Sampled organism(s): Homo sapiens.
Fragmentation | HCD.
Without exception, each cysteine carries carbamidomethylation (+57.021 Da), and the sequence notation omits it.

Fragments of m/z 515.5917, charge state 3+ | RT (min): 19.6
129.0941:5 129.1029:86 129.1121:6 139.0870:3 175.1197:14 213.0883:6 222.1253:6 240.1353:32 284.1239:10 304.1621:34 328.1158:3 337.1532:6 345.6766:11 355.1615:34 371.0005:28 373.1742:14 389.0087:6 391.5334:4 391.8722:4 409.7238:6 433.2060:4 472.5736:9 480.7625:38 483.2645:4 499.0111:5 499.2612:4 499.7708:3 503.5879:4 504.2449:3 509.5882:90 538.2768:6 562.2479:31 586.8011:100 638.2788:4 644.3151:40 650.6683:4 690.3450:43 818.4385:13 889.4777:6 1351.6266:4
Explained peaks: 175.12 -> y1; 304.16 -> y2; 433.21 -> y3; 562.25 -> y4; 690.35 -> y5; 345.68 -> y5++; 818.44 -> y6; 409.72 -> y6++; 889.48 -> y7; 480.76 -> y8++; 538.28 -> y9++; 586.80 -> y10++; 644.32 -> y11++; 373.17 -> b3; 240.14 -> b2-H2O; 355.16 -> b3-H2O; 284.12 -> b5-H2O++; 638.28 -> b6-H2O; 509.59 -> parent-H2O+++; 213.09 -> internal DP; 328.12 -> internal DPD
Possible peptides:
- EKDPDAAKKEEER, 99%
Formula: C63H105N19O26
Precursor mass error: +3.5 ppm
Share of listed intensity explained: 73%
Backbone bonds with an ion: 11 of 12
Species: Homo sapiens
Neutral mass: 1543.753 Da
Order taken from the database: E1-K2